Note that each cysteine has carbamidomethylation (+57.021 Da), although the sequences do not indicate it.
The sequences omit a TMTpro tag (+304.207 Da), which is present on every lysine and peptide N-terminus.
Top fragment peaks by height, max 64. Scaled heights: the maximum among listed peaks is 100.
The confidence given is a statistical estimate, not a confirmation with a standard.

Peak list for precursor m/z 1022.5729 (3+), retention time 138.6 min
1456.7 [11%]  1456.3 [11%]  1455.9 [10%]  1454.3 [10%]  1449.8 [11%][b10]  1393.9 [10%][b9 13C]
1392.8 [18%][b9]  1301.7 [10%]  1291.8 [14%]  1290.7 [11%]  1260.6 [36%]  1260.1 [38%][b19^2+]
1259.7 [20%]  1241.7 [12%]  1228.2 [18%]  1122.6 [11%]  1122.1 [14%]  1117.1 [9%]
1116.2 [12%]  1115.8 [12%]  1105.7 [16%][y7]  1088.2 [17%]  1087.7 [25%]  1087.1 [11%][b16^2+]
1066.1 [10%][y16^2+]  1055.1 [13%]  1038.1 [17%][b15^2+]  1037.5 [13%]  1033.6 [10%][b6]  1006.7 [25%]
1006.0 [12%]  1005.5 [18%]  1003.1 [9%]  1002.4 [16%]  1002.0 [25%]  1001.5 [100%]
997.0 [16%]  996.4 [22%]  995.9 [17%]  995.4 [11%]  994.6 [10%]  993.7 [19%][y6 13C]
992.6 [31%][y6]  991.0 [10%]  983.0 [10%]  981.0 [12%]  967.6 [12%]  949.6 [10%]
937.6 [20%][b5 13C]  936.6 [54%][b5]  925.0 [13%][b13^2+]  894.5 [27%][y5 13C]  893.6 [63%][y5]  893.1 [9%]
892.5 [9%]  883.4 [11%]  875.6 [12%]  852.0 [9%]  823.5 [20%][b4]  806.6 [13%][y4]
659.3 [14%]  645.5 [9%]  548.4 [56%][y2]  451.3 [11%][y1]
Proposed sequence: YQNLLPLFVGHNM(+15.99)LLVSEEPK
Estimated probability: 99%
Modifications: oxidation on M13
Chemical formula: C129[13C]14H227N29[15N]4O38S
Matched intensity: 40%
Backbone bonds with an ion: 12 of 20
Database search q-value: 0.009
Neutral mass: 3064.697 Da

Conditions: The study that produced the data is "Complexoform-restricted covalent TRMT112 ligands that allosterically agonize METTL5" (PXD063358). Sample organism: Homo sapiens. Sample details: strain: Ramos; material: cells; extract: streptavidin enrichment of probe-labelled proteins (protein-directed ABPP); method: TMT multiplex, MS3, Orbitrap; multiplexed conditions: DMSO or competitors FWG-1A, FWG-1B, FWG-2A, FWG-2B (50 µM, 3 h) followed by alkyne probes FWG-3A, FWG-3B, FWG-4A, FWG-4B (10 µM, 1 h); fraction: 01. Digestion was done with trypsin. The data were collected using CID fragmentation. MS2 resolution: low (0.5 m/z tolerance).